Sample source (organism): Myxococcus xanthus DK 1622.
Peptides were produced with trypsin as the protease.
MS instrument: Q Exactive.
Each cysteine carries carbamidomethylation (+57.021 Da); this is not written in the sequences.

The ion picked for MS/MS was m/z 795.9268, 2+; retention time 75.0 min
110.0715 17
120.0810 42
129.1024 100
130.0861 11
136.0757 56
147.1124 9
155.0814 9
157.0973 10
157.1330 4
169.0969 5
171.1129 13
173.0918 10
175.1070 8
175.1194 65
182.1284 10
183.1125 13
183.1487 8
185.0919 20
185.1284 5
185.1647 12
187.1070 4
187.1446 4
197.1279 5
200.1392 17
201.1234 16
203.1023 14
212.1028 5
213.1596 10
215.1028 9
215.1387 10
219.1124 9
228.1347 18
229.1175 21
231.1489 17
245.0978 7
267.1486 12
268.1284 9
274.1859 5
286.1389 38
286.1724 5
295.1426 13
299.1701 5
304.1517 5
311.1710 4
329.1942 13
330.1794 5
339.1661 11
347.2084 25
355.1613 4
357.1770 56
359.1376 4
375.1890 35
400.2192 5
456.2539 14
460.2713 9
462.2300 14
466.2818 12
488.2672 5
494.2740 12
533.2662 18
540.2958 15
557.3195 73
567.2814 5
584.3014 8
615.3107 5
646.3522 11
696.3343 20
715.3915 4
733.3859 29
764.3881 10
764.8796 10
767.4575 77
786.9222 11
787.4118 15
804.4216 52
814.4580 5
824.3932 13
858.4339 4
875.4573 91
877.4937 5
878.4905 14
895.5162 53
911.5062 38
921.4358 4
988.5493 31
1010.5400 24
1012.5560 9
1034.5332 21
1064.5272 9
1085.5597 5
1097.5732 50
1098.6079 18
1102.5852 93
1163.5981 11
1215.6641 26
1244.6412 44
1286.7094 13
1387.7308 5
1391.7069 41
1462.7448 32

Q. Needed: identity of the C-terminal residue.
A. R, arginine.

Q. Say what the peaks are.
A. y1+ at 175.1194, y2+ at 274.1859, y3+ at 460.2713, y4+ at 557.3195, y6+ at 767.4575, y7+ at 895.5162, y8+ at 1010.5400, y9+ at 1097.5732, y10+ at 1244.6412, y11+ at 1391.7069, y12+ at 1462.7448, b2+ at 200.1392, b3+ at 347.2084, b4+ at 494.2740, b6+ at 696.3343, b7+ at 824.3932, b8+ at 921.4358, b9+ at 1034.5332, y4-NH3+ at 540.2958, y7-NH3+ at 878.4905, b2-H2O+ at 182.1284, b2-NH3+ at 183.1125, b3-H2O+ at 329.1942, b3-NH3+ at 330.1794, a4+ at 466.2818, precursor-H2O++ at 786.9222, precursor-NH3++ at 787.4118, F immonium at 120.0810

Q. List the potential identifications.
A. KAFFSDQPIPWVR (0.99)

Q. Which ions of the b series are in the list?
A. b2, b3, b4, b6, b7, b8 and b9.

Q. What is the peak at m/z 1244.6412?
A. The annotation at m/z 1244.6412 is y10+, which stands for the last 10 residues (FSDQPIPWVR), charge 1+.

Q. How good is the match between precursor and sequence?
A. The error is +2.3 ppm relative to the theoretical m/z of 795.9250.